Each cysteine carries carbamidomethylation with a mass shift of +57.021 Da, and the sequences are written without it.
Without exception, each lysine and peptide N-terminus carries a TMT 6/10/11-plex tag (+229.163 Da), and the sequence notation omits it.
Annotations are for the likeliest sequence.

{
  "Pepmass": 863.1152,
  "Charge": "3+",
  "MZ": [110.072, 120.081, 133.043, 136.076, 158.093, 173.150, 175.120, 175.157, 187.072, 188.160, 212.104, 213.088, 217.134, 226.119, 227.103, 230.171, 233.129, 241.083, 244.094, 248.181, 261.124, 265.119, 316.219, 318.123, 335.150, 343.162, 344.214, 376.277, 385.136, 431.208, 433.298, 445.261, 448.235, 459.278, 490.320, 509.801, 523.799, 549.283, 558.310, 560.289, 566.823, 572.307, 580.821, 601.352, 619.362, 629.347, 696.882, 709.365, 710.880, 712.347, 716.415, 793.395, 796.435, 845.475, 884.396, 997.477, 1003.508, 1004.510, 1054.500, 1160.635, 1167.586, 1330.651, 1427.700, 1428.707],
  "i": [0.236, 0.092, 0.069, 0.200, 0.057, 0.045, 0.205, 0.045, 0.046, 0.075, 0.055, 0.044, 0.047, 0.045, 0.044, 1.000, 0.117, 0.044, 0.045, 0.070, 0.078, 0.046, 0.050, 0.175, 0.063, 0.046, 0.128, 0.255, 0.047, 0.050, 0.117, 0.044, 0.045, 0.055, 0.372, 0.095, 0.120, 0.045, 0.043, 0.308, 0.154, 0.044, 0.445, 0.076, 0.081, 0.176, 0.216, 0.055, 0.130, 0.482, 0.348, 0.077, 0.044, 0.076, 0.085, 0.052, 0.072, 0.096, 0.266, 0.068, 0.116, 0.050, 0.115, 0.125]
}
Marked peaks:
230.17 tag ion
712.35 y5
580.82 b6²⁺
560.29 b3
1054.50 y9
175.12 y1
136.08 imm Y
629.35 b7²⁺
318.12 y2-NH3
710.88 b8²⁺
344.21 b1
1428.71 y12 isotope
523.80 b5²⁺
233.13 int(PY-CO)
1167.59 y10
1427.70 y12
884.40 y7
261.12 int(PY)
601.35 int(KEN)
133.04 imm C(cam)
1160.64 b6
335.15 y2
158.09 y1-NH3
212.10 int(NP)
459.28 b4²⁺
997.48 y8
431.21 y3-NH3
316.22 a1
1330.65 y11
343.16 int(GLGN(+0.98))
265.12 int(YT)
549.28 y4
244.09 int(EN)
448.24 y3
572.31 b6-NH3²⁺
445.26 b2
Match: NTDKENPYIGLGN(+0.98)YTLCR [firm]
Modified residues: deamidation on N13 | Formula: C107[13C]8H181N27[15N]2O36S | Error: +3.2 ppm | Source protein: Anoctamin-6 (Ano6, Q6P9J9) | Location: 791-808 | Protein's organism: Mus musculus | Neutral mass: 2586.324 Da | Stretches of unproven order: G12-N13

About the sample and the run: The sample originates from Mus musculus. Conditions of this sample: strain: C57BL/6J; material: pancreatic islets.